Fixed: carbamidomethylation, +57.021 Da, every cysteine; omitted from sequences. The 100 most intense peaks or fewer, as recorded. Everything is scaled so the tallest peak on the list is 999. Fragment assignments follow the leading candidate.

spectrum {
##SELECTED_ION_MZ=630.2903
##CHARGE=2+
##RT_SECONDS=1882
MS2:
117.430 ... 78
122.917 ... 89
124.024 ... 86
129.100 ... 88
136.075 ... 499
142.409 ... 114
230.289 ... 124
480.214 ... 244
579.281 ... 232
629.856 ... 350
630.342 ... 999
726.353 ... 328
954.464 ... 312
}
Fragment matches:
480.214 y(4)
579.281 y(5)
726.353 y(6)
136.075 imm. Y
Matches:
  AAYNNFVDM(+15.99)AK (0.90)
Precursor mass error: +0.7 ppm
Intensity explained: 37%
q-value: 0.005
Protein's organism: Drosophila melanogaster

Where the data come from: The sample is from Drosophila melanogaster. Conditions of this sample: strain: S2 cells; material: nuclear extract; extract: immunoprecipitation eluate. The digest was prepared with trypsin. Mass spectrometer used: Orbitrap Fusion Lumos.